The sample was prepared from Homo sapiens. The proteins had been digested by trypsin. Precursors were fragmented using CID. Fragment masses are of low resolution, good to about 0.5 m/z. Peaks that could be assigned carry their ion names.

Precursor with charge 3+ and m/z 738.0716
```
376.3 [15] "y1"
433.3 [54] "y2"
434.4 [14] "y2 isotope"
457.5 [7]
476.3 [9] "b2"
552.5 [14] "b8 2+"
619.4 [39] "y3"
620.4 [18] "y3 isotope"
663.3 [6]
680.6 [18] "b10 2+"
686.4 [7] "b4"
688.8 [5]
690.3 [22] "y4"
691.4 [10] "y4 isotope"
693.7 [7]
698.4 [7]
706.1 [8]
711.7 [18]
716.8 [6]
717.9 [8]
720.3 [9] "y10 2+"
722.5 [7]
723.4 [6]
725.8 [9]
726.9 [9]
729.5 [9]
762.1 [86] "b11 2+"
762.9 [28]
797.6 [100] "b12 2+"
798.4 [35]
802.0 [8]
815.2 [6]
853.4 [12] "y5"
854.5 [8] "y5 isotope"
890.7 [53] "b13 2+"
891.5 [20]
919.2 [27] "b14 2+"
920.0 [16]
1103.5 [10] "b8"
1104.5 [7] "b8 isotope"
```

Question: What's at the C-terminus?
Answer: K, that is, lysine.

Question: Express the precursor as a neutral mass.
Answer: The m/z less the proton mass (1.00728), all multiplied by 3, is 2211.193 Da.

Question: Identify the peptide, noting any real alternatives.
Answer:
  (+229.16)-VFPLSC(+57.02)AVQQYAWGK(+229.16): 99%

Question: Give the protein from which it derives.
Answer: Mannose-6-phosphate isomerase (MPI, P34949), residues 6 to 20.

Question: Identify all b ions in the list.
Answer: b2, b4, b8, b10, b11, b12, b13 and b14.

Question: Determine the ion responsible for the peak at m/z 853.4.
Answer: m/z 853.4 is due to y5, that is, the last 5 residues (YAWGK), charge 1+.